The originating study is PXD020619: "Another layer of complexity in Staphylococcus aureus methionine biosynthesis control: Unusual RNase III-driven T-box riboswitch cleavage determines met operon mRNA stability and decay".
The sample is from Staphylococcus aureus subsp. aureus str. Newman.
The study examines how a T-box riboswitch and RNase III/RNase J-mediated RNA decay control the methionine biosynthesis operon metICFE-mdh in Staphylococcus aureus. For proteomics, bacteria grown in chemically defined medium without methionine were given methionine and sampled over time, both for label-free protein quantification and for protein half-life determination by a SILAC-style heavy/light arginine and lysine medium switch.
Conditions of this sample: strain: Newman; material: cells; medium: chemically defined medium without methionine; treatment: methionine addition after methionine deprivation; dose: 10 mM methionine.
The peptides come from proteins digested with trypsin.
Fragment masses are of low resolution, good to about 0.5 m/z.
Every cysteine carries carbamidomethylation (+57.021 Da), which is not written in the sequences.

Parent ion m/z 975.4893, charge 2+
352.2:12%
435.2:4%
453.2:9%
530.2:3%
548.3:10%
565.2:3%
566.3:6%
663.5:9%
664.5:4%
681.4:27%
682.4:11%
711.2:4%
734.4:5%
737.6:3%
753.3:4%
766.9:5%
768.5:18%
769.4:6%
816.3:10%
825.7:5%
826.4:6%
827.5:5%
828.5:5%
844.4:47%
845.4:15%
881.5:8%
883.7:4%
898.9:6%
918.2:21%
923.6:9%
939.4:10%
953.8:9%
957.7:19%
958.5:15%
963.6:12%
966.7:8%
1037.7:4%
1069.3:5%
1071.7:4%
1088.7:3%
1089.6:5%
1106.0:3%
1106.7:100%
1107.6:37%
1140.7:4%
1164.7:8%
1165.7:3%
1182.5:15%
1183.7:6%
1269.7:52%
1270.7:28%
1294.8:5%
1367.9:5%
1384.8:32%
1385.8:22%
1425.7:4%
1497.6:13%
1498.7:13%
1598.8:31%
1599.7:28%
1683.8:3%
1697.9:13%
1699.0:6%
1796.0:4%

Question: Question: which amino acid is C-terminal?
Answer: Lysine (K).

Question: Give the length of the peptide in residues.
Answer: Peptide length = 17 residues.

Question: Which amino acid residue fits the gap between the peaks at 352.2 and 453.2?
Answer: A difference of 101.0 is observed; it matches threonine (T), residue mass 101.0.

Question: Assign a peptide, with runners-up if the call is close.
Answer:
1. DHVTLDYPQLGGEQELK(+8) - 99%

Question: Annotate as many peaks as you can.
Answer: b3 (352.2), b4-H2O (435.2), b4 (453.2), b5-H2O (548.3), b5 (566.3), b6 (681.4), b6 isotope (682.4), y7 (768.5), y7 isotope (769.4), a7 (816.3), b7-H2O (826.4), b7 (844.4), b7 isotope (845.4), y8 (881.5), y16(2+) (918.2), prec-H2O(2+) (966.7), y10-H2O (1088.7), y10-NH3 (1089.6), y10 (1106.7), y10 isotope (1107.6), b10-H2O (1164.7), b10-H2O isotope (1165.7), b10 (1182.5), b10 isotope (1183.7), y11 (1269.7), y11 isotope (1270.7), y12 (1384.8), y12 isotope (1385.8), b13 (1425.7), y13 (1497.6), y13 isotope (1498.7), y14 (1598.8), y14 isotope (1599.7), y15 (1697.9), y15 isotope (1699.0), b16 (1796.0)

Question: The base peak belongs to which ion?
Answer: The m/z 1106.7 peak is y10, meaning the last 10 residues (PQLGGEQELK), charge 1+.

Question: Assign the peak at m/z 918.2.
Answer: The ion at m/z 918.2 is y16(2+), corresponding to the last 16 residues (HVTLDYPQLGGEQELK), charge 2+.

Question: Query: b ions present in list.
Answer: b3, b4, b5, b6, b7, b10, b13 and b16.